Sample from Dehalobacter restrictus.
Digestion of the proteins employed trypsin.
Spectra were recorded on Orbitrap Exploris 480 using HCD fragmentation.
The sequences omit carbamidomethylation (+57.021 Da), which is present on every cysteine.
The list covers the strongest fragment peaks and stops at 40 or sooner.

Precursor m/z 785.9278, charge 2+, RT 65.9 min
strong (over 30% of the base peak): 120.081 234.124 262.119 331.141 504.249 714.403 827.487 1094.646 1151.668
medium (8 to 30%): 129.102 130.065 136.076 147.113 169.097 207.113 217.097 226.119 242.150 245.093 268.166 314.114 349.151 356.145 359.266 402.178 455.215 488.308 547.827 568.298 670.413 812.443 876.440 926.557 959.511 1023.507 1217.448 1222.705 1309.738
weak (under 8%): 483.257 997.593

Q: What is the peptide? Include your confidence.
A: {"NFSAGPAVLPEEVLK": 0.99}

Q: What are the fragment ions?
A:
ion	m/z
y6	714.403
a2	234.124
b2	262.119
y7	827.487
y10	1094.646
y11	1151.668
b3-18	331.141
immonium F	120.081
y13	1309.738
y8	926.557
PEEV internal	455.215
PEEVL internal	568.298
y12	1222.705
b3	349.151
PEE internal	356.145
b2-17	245.093
y1	147.113
PAV internal	268.166
y1-18	129.102
PA internal	169.097
b4-18	402.178
AGP internal	226.119
y4	488.308
y3	359.266
y10^2	547.827
y9	997.593

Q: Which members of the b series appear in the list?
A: b2 and b3.